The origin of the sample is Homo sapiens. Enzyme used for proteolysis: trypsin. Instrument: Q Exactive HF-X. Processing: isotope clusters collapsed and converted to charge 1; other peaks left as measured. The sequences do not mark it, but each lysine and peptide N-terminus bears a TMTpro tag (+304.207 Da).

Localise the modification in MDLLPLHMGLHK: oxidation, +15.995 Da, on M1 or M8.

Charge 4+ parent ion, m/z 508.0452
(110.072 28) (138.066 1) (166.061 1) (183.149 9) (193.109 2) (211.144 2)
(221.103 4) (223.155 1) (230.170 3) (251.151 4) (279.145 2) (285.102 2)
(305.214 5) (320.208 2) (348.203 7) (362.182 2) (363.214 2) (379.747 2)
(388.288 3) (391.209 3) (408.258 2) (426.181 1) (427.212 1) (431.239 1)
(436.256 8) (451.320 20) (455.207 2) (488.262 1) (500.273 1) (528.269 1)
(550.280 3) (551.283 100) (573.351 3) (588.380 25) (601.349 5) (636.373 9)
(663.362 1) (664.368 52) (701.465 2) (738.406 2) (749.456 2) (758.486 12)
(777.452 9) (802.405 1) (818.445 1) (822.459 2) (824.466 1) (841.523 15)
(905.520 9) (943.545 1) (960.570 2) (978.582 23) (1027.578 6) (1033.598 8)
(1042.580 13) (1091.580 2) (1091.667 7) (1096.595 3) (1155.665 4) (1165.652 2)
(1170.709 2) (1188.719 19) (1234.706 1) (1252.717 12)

b2+ at 551.283, b3+ at 664.368 and y6+ at 1042.580 will fit M8 but will not fit M1. So it is M8: MDLLPLHM[+15.9949]GLHK.

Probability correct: 99%
Labelled peaks:
b2+ 551.283
b3+ 664.368
immonium H 110.072
y2+ 588.380
y6-CH4SO+ 978.582
y1+ 451.320
y8-CH4SO+ 1188.719
y5-CH4SO+ 841.523
y6+ 1042.580
y8+ 1252.717
y4+ 758.486
a3+ 636.373
internal LP-CO 183.149
y5+ 905.520
b4+ 777.452
b1+ 436.256
y7-CH4SO+ 1091.667
internal PLH 348.203
whole tag 305.214
y7+ 1155.665
internal LH 251.151
internal HM[+15.9949] 285.102
internal LP 211.144
a4+ 749.456
y3+ 701.465
y4++ 379.747
internal LHM[+15.9949]G 455.207
a1+ 408.258
internal LH-CO 223.155